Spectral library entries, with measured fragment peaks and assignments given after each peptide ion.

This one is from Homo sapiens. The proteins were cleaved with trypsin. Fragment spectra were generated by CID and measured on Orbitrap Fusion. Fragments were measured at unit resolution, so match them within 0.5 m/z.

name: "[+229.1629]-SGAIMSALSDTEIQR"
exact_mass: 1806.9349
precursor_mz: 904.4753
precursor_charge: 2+
x: [374.24, 376.28, 415.09, 416.26, 417.24, 433.25, 445.23, 456.73, 513.20, 530.34, 532.49, 548.35, 558.40, 586.70, 602.30, 629.22, 631.38, 646.31, 647.35, 661.36, 687.89, 689.46, 730.17, 744.34, 758.25, 759.31, 761.40, 770.72, 776.21, 798.96, 810.25, 812.33, 814.46, 817.39, 829.31, 835.31, 841.41, 846.13, 847.22, 848.27, 851.40, 852.30, 854.40, 855.67, 858.60, 859.76, 862.41, 864.16, 864.92, 868.77, 872.31, 873.47, 876.14, 877.34, 880.35, 882.48, 883.29, 885.19, 886.39, 887.60, 888.88, 891.24, 892.36, 895.12, 895.75, 960.22, 961.25, 974.04, 1024.19, 1025.08, 1032.24, 1033.18, 1043.26, 1047.09, 1119.26, 1120.28, 1126.02, 1144.28, 1154.40, 1162.26, 1163.15, 1172.28, 1173.24, 1250.56, 1263.32, 1363.49, 1364.43, 1374.51, 1392.61, 1393.72, 1491.73, 1505.87, 1540.70, 1578.79, 1633.89, 1649.81, 1650.87, 1651.92, 1652.81, 1653.73]
y: [101, 62, 80, 138, 156, 59, 348, 56, 80, 105, 62, 63, 365, 72, 57, 58, 60, 999, 211, 66, 70, 345, 81, 58, 63, 67, 180, 546, 247, 65, 60, 57, 66, 70, 439, 105, 79, 66, 309, 276, 208, 109, 116, 70, 73, 100, 82, 74, 56, 167, 164, 182, 69, 75, 91, 308, 197, 91, 338, 62, 123, 69, 122, 191, 194, 275, 224, 86, 71, 66, 175, 59, 111, 153, 368, 109, 65, 90, 72, 769, 227, 295, 77, 598, 65, 149, 100, 65, 209, 62, 183, 90, 120, 134, 71, 66, 168, 120, 162, 155]
ann: ["b2+", null, null, "y3+", "a3+", null, "b3+", null, null, "a4+", null, null, "b4+", null, null, "y5-NH3+", null, "y5+", "y5+ 13C", "a5+", null, "b5+", null, "y6-NH3+", "b6-H2O+", null, "y6+", null, "b6+", null, null, null, null, null, "b7-H2O+", null, null, null, "b7+", null, null, null, null, null, null, null, null, null, null, null, null, null, null, null, null, null, null, null, null, null, null, null, null, null, null, null, null, null, null, null, "y9+", "y9+ 13C", null, null, "y10+", "y10+ 13C", null, null, null, "b10+", "b10+ 13C", null, null, "y11+", null, "y12+", "y12+ 13C", "b12-H2O+", "b12+", "b12+ 13C", "y14+", null, null, null, "b14+", null, null, null, null, null]
Reliability: 0.99

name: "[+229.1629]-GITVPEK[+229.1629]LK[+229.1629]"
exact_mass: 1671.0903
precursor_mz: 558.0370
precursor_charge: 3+
x: [230.23, 237.18, 287.24, 345.17, 346.21, 356.75, 372.33, 376.31, 381.27, 390.11, 393.68, 400.34, 416.27, 424.00, 428.37, 433.20, 439.16, 439.91, 444.75, 447.37, 457.34, 466.41, 471.60, 472.37, 474.60, 475.52, 476.63, 479.45, 480.91, 484.64, 488.19, 489.42, 500.21, 501.31, 502.46, 505.55, 512.78, 513.44, 514.24, 519.40, 521.67, 522.94, 524.82, 528.18, 530.33, 531.42, 534.88, 537.01, 540.24, 542.24, 543.56, 545.81, 546.85, 549.08, 552.00, 572.40, 575.27, 576.21, 577.36, 582.39, 586.57, 592.50, 599.59, 600.39, 601.46, 620.82, 625.10, 628.83, 634.97, 637.16, 647.32, 648.96, 658.08, 664.71, 678.51, 681.71, 688.42, 692.89, 693.79, 697.42, 704.20, 714.19, 722.06, 749.04, 750.41, 757.64, 759.10, 772.09, 779.30, 826.35, 878.28, 879.59, 914.36, 915.42, 917.29, 932.23, 949.20, 1072.32, 1073.36, 1355.67]
y: [63, 32, 23, 13, 20, 28, 28, 79, 22, 17, 13, 33, 27, 192, 29, 13, 16, 256, 25, 14, 28, 19, 20, 16, 32, 409, 14, 15, 36, 16, 36, 37, 13, 59, 14, 32, 25, 30, 23, 12, 26, 21, 23, 19, 40, 25, 31, 459, 41, 28, 87, 19, 46, 114, 45, 67, 18, 26, 13, 32, 68, 69, 13, 82, 14, 44, 15, 27, 16, 100, 28, 86, 38, 85, 22, 20, 12, 49, 25, 18, 13, 13, 163, 100, 26, 999, 427, 18, 41, 40, 79, 31, 36, 25, 15, 15, 18, 54, 22, 13]
ann: [null, null, "b1+", null, null, null, "a2+", "y1+", null, null, null, "b2+", null, "y3++", null, null, null, null, null, null, null, null, null, null, null, null, null, null, null, null, null, "y2+", null, "b3+", "b3+ 13C", null, null, null, null, null, null, null, null, null, null, null, null, "y5++", null, null, null, null, null, null, null, null, null, null, null, "b4-H2O+", "y6++", "b7++", null, "b4+", "b4+ 13C", null, null, null, null, "y7++", null, "b8++", null, null, null, null, null, null, null, null, null, null, null, null, null, null, null, null, null, "b6+", null, null, null, null, null, null, null, null, null, null]
Reliability: 0.99